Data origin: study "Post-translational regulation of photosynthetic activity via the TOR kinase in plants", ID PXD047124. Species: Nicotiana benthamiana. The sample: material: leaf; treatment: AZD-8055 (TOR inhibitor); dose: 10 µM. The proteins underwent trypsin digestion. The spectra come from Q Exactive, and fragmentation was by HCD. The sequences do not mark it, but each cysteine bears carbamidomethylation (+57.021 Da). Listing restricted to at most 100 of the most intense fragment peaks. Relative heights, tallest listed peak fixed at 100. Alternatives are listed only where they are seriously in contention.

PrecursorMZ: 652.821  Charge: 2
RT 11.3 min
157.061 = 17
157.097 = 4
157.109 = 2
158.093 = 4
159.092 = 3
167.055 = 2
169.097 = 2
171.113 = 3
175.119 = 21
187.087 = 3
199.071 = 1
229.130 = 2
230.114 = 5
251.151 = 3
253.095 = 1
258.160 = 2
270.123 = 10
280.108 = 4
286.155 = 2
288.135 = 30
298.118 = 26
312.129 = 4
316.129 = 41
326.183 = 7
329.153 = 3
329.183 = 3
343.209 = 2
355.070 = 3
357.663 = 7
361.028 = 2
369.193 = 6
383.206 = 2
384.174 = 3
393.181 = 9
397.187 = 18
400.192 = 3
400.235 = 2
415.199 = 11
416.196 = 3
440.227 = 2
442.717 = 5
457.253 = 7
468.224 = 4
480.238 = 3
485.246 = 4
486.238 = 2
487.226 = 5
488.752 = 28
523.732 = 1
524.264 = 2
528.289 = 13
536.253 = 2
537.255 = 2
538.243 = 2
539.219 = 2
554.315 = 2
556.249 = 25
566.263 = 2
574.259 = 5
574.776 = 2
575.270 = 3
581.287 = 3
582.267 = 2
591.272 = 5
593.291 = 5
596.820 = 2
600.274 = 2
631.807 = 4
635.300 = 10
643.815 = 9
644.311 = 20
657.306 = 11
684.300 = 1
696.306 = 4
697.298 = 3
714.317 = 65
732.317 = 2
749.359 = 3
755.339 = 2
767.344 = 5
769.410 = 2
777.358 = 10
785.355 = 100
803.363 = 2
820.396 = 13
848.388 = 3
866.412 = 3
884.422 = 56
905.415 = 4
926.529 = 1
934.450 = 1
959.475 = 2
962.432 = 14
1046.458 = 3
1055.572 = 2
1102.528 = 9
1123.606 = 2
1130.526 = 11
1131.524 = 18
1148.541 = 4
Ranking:
1. GVGDRYEAGGPAR (prob. 99%)
PTMs: none; Molecular formula: C54H85N19O19; Bonds covered: 8 of 12; Observed mass: 1303.627 Da; Stretches of unproven order: G1-V2, G3-D4, Y6-E7, P11-A12
Peak assignments: 157.10 (b2) | 157.11 (y1-H2O) | 158.09 (y1-NH3) | 175.12 (y1) | 229.13 (y2-NH3) | 326.18 (y3-NH3) | 343.21 (y3) | 383.21 (y4-NH3) | 400.24 (y4) | 440.23 (y5-NH3) | 457.25 (y5) | 468.22 (b5-NH3) | 480.24 (y9-NH3++) | 485.25 (b5) | 488.75 (y9++) | 528.29 (y6) | 537.26 (y10-H2O++) | 566.26 (y11-NH3++) | 574.78 (y11++) | 643.82 (p-H2O++) | 644.31 (p-NH3++) | 749.36 (a7) | 777.36 (b7) | 803.36 (y8-NH3) | 820.40 (y8) | 848.39 (b8) | 905.42 (b9) | 959.48 (y9-NH3) | 962.43 (b10) | 1102.53 (a12) | 1130.53 (b12) | 1131.52 (y11-NH3) | 1148.54 (y11)